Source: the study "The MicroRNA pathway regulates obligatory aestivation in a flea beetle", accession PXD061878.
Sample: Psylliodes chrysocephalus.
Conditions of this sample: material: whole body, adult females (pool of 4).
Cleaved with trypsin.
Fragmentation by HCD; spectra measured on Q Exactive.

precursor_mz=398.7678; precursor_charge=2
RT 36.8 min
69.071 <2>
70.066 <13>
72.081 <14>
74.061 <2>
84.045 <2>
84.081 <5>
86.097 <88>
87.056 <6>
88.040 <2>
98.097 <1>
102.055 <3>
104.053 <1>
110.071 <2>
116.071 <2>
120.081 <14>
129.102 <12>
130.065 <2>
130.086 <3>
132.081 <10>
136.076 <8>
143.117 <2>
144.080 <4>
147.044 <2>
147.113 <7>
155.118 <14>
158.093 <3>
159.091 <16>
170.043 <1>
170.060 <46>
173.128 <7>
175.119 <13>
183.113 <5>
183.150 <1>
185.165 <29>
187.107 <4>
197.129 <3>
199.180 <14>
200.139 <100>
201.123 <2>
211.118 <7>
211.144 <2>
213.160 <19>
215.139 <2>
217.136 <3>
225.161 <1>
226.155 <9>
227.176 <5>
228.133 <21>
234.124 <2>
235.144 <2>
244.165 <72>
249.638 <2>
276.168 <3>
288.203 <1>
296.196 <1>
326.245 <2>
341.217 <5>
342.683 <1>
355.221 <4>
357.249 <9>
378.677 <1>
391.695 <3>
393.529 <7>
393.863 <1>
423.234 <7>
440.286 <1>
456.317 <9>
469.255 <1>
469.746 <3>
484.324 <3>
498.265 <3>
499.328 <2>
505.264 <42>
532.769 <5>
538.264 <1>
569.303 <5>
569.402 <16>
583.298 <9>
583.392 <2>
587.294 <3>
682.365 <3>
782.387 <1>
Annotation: {"147.113": "y1", "244.165": "y2", "357.249": "y3", "456.317": "y4", "569.402": "y5", "228.133": "b2", "341.217": "b3", "440.286": "b4", "129.102": "y1-H2O", "130.086": "y1-NH3", "226.155": "y2-H2O", "87.056": "a1", "200.139": "a2", "183.150": "int. IP-CO", "185.165": "int. IV-CO", "199.180": "int. LI-CO", "211.144": "int. IP", "213.160": "int. IV", "227.176": "int. LI", "326.245": "int. LIV", "70.066": "imm(P)", "72.081": "imm(V)", "84.081": "imm(K-NH3)", "86.097": "imm(L/I)"}
Plausible peptides:
- [Carbamidomethyl]-GLIVIPK | moderate
Precursor neutral mass: 795.521 Da